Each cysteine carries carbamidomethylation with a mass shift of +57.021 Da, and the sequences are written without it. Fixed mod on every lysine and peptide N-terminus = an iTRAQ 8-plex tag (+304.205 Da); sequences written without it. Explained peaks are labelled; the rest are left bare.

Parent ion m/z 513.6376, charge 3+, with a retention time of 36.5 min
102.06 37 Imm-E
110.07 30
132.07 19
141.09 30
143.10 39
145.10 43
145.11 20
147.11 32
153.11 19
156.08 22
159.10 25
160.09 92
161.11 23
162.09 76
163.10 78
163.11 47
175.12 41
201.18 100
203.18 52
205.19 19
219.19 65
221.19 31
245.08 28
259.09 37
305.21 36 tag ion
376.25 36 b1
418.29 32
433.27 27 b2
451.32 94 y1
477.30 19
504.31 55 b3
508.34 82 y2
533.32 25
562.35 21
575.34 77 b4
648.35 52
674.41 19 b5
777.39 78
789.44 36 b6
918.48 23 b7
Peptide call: AGAAVDELGK (confidence 99%)
Elemental formula: C53[13C]14H115N17[15N]2O21
Calculated monoisotopic mass: 1537.8925 Da
Precursor mass error: -1.0 ppm
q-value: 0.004
From protein: Phosphatidylethanolamine-binding protein 1 (PEBP1, P30086)
Protein positions: 30-39
Neutral mass: 1537.891 Da
Specificity: one end was not made by the enzyme
Stretches of unproven order: none

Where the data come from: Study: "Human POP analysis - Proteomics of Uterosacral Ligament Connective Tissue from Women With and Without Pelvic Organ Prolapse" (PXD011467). The sample originates from Homo sapiens. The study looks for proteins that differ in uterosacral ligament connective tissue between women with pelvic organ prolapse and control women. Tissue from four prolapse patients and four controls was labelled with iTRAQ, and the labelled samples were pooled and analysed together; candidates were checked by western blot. Conditions of this sample: material: uterosacral ligament connective tissue. Proteins were digested with trypsin. The experiment used Q Exactive as its mass spectrometer.